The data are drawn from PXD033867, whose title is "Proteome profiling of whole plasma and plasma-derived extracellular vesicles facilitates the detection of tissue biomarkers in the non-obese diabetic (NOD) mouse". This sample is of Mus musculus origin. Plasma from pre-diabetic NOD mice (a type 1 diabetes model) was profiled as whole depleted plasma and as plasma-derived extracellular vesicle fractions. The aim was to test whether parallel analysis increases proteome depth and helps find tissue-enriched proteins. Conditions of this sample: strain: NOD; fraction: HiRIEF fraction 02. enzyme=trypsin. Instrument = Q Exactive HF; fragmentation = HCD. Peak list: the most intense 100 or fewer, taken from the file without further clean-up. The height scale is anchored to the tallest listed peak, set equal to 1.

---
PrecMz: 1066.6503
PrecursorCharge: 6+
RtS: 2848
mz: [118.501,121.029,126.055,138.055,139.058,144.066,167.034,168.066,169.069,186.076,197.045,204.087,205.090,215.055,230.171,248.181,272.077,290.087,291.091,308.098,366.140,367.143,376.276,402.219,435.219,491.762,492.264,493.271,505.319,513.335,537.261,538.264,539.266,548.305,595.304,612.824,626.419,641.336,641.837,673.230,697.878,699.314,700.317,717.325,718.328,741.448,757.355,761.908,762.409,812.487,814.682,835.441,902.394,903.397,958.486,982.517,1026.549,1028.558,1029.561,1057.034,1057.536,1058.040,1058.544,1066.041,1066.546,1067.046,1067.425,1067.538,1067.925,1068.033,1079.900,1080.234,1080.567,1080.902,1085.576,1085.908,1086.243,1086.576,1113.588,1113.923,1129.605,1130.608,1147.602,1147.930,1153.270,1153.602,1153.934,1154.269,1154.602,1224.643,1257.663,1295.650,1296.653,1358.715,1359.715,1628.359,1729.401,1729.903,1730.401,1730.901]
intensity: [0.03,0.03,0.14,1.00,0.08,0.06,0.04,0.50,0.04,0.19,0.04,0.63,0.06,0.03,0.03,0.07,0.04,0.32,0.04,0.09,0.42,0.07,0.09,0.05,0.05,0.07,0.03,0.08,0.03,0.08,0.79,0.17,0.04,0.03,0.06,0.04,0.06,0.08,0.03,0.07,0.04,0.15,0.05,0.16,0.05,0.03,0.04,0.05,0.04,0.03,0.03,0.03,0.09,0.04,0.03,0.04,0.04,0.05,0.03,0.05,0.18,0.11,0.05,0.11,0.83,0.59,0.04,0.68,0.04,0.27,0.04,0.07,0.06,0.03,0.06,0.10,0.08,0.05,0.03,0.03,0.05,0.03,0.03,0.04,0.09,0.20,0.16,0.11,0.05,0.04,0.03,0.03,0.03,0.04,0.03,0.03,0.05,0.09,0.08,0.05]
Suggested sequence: (tmt)-GDTHTQILEGLQFNLTQTSEADIHK(tmt) carrying about 3139 Da of N-glycan of unsettled composition, taking the precursor as the M+1 isotope peak
Probability: 90%
Measured neutral mass: 6393.858 Da
Fragment assignments: HexNAc fragment oxonium (138.055), HexNAc fragment oxonium isotope (139.058), HexNAc fragment oxonium (144.066), HexNAc-2H2O oxonium (168.066), HexNAc-2H2O oxonium isotope (169.069), HexNAc-H2O oxonium (186.076), HexNAc oxonium (204.087), HexNAc oxonium isotope (205.090), cleaved tag (230.171), HexHexNAc oxonium (366.140), HexHexNAc oxonium isotope (367.143), y1 (376.276), b2 (402.219), b6^2+ (435.219), b7^2+ (491.762), b7^2+ isotope (492.264), y2 (513.335), b8^2+ (548.305), b9^2+ (612.824), y3 (626.419), b10^2+ (641.336), b10^2+ isotope (641.837), b11^2+ (697.878), y4 (741.448), b12^2+ (761.908), b12^2+ isotope (762.409), y5 (812.487), b13^2+ (835.441), b7 (982.517), y7 (1028.558), y7 isotope (1029.561), Y0^3+ (1085.576), Y0^3+ isotope (1085.908), Y0^3+ 2nd isotope (1086.243), Y0^3+ 3rd isotope (1086.576), y8 (1129.605), y8 isotope (1130.608), Y1^3+ (1153.270), Y1^3+ isotope (1153.602), Y1^3+ 2nd isotope (1153.934), Y1^3+ 3rd isotope (1154.269), b9 (1224.643), y9 (1257.663), y10 (1358.715), y10 isotope (1359.715), Y1^2+ (1729.401), Y1^2+ isotope (1729.903), Y1^2+ 2nd isotope (1730.401), Y1^2+ 3rd isotope (1730.901)